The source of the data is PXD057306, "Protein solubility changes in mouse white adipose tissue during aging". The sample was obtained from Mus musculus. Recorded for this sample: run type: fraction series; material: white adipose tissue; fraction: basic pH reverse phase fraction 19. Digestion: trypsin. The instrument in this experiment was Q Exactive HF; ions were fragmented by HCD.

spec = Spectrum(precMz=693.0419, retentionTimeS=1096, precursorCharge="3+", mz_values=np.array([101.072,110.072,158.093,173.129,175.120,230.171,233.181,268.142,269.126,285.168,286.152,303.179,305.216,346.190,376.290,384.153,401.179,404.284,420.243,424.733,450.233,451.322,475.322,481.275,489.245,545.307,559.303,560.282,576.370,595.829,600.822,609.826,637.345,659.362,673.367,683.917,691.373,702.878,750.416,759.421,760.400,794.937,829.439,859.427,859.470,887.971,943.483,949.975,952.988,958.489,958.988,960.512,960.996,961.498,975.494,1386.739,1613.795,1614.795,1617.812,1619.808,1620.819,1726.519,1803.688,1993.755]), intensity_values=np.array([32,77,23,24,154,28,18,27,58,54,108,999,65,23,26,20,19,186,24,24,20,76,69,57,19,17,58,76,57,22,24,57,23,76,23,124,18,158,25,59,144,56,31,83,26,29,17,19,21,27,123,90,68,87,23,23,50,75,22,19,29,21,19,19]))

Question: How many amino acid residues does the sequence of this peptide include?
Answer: 16 amino acid residues.

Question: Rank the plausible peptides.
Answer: (tmtpro)-DRDGQLQTVSLAADQR, 99%

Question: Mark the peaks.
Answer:
101.072,Q immonium
158.093,y_1-17
175.120,y_1
285.168,y_2-18
286.152,y_2-17
303.179,y_2
305.216,cleaved tag
346.190,b_3^2
401.179,y_3-17
420.243,b_1
489.245,y_4
559.303,b_7^2
560.282,y_5
600.822,b_8-18^2
609.826,b_8^2
659.362,b_9^2
673.367,y_6
691.373,b_3
702.878,b_10^2
750.416,b_11-18^2
759.421,b_11^2
760.400,y_7
794.937,b_12^2
829.439,y_15^2
859.427,b_5-17
859.470,y_8
887.971,b_14^2
943.483,y_9-17
960.512,y_9
1386.739,y_13